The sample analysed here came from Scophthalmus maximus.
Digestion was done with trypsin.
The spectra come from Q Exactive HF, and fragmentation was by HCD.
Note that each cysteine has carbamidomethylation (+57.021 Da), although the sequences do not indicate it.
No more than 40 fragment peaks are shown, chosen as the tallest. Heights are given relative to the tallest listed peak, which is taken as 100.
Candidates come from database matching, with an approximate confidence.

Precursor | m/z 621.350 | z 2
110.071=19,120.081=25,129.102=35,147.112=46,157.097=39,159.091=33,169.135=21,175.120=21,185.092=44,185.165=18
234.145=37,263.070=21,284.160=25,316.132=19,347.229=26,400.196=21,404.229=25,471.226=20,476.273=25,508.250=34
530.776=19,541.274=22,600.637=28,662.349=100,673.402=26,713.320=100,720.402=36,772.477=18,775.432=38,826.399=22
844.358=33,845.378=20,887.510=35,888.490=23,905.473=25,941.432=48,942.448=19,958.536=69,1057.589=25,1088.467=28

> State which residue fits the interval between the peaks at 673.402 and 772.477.
Delta = 99.075; match: valine (V) (residue mass 99.068).

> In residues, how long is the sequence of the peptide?
Length: 12 residues.

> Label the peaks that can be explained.
147.112 is y1 +K; 404.229 is y3 +WA; 673.402 is y6 +AVV; 772.477 is y7 +V; 958.536 is y9 +AD; 185.092 is b2 +SP; 284.160 is b3 +V; 129.102 is y1-H2O; 157.097 is a2; 159.091 is Imm-W

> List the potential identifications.
  SPVADVAVVWAK [confident]

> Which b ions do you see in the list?
b2 and b3.

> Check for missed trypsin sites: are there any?
No missed sites.

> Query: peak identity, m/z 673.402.
Ion y6 is the peak at m/z 673.402: the last 6 residues (AVVWAK), charge 1+.

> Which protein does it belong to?
Glutaryl-CoA dehydrogenase, mitochondrial (gcdhb, A0A8D3BML9), residues 218 to 229 (not unique: other genes encoding it, 1).